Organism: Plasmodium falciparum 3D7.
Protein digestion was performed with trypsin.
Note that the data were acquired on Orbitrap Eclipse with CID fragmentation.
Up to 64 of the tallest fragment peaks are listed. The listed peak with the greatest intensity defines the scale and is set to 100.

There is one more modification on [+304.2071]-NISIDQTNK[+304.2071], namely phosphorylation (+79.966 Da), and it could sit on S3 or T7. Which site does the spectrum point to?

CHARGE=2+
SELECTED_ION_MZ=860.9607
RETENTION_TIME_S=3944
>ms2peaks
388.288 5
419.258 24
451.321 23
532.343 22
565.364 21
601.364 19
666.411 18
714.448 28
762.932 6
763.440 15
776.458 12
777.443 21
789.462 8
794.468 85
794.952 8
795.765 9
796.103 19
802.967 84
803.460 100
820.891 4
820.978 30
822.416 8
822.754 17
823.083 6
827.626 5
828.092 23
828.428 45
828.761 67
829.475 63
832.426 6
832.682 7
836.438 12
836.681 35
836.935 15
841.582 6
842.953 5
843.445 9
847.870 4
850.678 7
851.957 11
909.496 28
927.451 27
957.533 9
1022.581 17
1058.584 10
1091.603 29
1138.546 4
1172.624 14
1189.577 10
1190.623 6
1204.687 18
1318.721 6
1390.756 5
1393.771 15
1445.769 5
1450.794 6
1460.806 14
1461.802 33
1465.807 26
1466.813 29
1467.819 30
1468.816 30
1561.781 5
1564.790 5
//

Evidence: y4 at 794.468, y5 at 909.496 and b5 at 927.451. Fits S3. Does not fit T7. Assigned site S3: [+304.2071]-NIS[+79.9663]IDQTNK[+304.2071].

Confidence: high, 99%
Labelled peaks: b1 (419.258), y1 (451.321), b2 (532.343), y2 (565.364), b3-H3PO4 (601.364), y3 (666.411), b4-H3PO4 (714.448), y4-H2O (776.458), y4-NH3 (777.443), y4 (794.468), b5-H3PO4 (829.475), precursor-H2O++ (851.957), y5 (909.496), b5 (927.451), b6-H3PO4 (957.533), y6 (1022.581), b7-H3PO4 (1058.584), y7-H3PO4 (1091.603), b7-H2O (1138.546), b8-H3PO4 (1172.624), y7 (1189.577), y8-H3PO4 (1204.687)